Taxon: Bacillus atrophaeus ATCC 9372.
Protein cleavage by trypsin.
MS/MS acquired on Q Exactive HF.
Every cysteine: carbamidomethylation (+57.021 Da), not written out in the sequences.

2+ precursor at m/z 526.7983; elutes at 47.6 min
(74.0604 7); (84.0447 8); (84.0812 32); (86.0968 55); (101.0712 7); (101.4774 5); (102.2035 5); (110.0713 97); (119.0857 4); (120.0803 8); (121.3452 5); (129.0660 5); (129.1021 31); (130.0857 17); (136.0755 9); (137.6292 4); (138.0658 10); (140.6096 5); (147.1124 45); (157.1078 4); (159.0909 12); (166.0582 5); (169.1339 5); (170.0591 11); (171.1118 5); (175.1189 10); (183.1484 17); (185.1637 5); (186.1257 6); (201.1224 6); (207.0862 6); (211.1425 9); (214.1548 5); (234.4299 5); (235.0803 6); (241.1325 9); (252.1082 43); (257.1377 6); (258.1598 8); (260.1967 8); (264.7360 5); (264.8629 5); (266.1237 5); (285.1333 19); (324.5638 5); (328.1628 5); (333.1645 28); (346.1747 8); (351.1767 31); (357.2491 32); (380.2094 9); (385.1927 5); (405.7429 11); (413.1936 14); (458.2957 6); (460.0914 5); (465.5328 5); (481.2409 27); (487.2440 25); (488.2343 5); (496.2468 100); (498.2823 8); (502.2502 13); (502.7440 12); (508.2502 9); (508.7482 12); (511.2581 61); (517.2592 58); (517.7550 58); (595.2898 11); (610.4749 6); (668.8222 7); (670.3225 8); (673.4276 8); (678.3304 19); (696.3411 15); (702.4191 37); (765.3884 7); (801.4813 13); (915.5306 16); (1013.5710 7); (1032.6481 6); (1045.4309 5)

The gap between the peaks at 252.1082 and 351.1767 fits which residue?
The residue matching the gap of 99.0685 is valine (V), residue mass 99.0684.

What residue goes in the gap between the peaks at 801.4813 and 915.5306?
Peak-to-peak difference 114.0493; matches asparagine (N), residue mass 114.0429.

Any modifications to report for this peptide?
Modifications to report: none.

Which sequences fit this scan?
{"HNVPFTPIK": "near certain, 99%"}

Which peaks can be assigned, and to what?
- imm(T), 74.06
- imm(K-NH3), 84.08
- imm(L/I), 86.10
- imm(H), 110.07
- imm(F), 120.08
- y1-H2O, 129.10
- y1-NH3, 130.09
- y1, 147.11
- b2-NH3, 235.08
- b2, 252.11
- y2, 260.20
- internal PFT-H2O, 328.16
- b3-H2O, 333.16
- internal PFT, 346.17
- b3, 351.18
- y3, 357.25
- y4, 458.30
- b5, 595.29
- b6-H2O, 678.33
- b6, 696.34
- y6, 702.42
- y7, 801.48
- y8, 915.53

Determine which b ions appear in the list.
b2, b3, b5 and b6.

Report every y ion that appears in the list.
y1, y2, y3, y4, y6, y7 and y8.

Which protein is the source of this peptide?
Aminohydrolase (BATR1942_04195, A0ABM5LV14), residues 123 to 131.

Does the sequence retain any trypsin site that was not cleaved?
No site was missed.